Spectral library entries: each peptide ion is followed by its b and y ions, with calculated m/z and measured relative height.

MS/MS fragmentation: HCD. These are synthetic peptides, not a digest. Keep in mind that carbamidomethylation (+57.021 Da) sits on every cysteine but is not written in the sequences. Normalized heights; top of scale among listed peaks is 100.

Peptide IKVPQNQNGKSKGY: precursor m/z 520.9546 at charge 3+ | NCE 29
182.081 6 y1
242.186 19 b2
341.255 16 b3
610.805 100 y11^2+
660.339 50 y12^2+
724.386 6 y13^2+

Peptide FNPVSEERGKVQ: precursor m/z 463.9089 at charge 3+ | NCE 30
147.076 27 y1
246.145 12 y2
262.119 22 b2
358.706 7 y6^2+
374.240 10 y3
423.227 3 y7^2+
466.743 27 y8^2+
516.278 22 y9^2+
564.804 100 y10^2+
587.362 2 y5
621.826 5 y11^2+
622.325 3 b11^2+
716.405 6 y6
845.448 3 y7
932.480 22 y8
1031.548 5 y9

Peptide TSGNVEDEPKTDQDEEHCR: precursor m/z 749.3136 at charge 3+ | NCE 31
175.119 5 y1
189.087 22 b2
246.108 1 b3
335.150 6 y2
360.151 18 b4
459.220 14 b5
472.209 13 y3
487.193 2 y7^2+
544.707 1 y8^2+
588.262 1 b6
595.231 5 y9^2+
601.251 9 y4
659.278 7 y10^2+
707.804 89 y11^2+
730.294 16 y5
772.326 19 y12^2+
829.839 39 y13^2+
845.321 11 y6
894.360 100 y14^2+
943.895 39 y15^2+
973.379 14 y7
1000.916 15 y16^2+
1029.427 61 y17^2+
1072.943 17 y18^2+
1088.406 13 y8
1189.454 19 y9
1317.549 3 y10
1414.602 12 y11

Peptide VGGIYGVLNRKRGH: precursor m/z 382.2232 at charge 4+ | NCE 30
156.077 3 y1
157.097 4 b2
213.098 1 y2
214.119 4 b3
327.203 2 b4
384.223 3 y6^2+
400.563 3 y10^3+
440.765 16 y7^2+
490.299 9 y8^2+
497.294 1 y4
518.810 77 y9^2+
600.341 100 y10^2+
656.883 4 y11^2+
657.394 3 b12^2+

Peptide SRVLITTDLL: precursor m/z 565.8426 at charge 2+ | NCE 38
132.102 11 y1
244.140 3 b2
245.186 6 y2
335.716 2 b6^2+
343.209 3 b3
456.293 16 b4
569.377 24 b5
670.425 7 b6
771.472 3 b7
886.499 100 b8
999.583 3 b9

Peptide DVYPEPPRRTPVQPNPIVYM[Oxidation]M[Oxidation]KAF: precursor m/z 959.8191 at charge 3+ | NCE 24
215.103 9 b2
365.218 13 y3
378.166 9 b3
512.254 9 y4
604.261 4 b5
659.289 4 y5
768.402 9 b13^2+
822.352 13 y6
873.950 26 b15^2+
954.468 26 b8
979.018 39 b17^2+
1028.552 100 b18^2+
1110.084 52 b19^2+
1110.569 30 b9
1137.598 17 y19^2+
1183.602 39 b20^2+
1250.646 9 y21^2+
1257.119 26 b21^2+

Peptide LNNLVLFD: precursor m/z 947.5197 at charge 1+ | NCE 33
228.134 44 b2
281.113 5 y2
342.177 100 b3
394.197 2 y3
455.261 42 b4
554.330 22 b5
667.414 5 b6

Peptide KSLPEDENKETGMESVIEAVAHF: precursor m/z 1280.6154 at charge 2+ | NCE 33
303.145 100 y2
329.218 13 b3
374.182 49 y3
473.251 13 y4
544.288 14 y5
555.314 4 b5
670.341 19 b6
673.330 15 y6
786.414 10 y7
799.383 7 b7
838.378 6 b15^2+
887.912 11 b16^2+
913.426 8 b8
944.454 9 b17^2+
972.515 6 y9
1008.975 8 b18^2+
1041.521 5 b9
1044.494 11 b19^2+
1101.557 5 y10
1116.510 31 y20^2+
1129.547 6 b21^2+
1198.076 6 b22^2+
1271.611 10 b11
1390.667 5 y13